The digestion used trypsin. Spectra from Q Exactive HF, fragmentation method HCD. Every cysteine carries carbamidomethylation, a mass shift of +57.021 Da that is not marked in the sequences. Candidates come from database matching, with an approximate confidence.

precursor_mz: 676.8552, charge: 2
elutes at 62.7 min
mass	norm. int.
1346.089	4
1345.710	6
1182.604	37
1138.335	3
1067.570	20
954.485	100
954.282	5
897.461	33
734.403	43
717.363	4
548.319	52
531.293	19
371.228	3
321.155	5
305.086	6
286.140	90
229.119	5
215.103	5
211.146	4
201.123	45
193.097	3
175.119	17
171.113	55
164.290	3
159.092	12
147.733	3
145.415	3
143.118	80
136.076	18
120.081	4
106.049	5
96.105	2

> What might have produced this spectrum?
  AVDIGYWPLYR [0.99]

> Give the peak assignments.
954.485 → y7
286.140 → b3
143.118 → a2
171.113 → b2
548.319 → y4
201.123 → DI-28 internal
734.403 → y5
1182.604 → y9
897.461 → y6
1067.570 → y8
531.293 → y4-17
136.076 → Y immonium
175.119 → y1
159.092 → W immonium
229.119 → DI internal
321.155 → y2-17
215.103 → VD internal
211.146 → PL internal

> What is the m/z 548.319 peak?
The identity of the m/z 548.319 peak is y4: the last 4 residues (PLYR), charge 1+.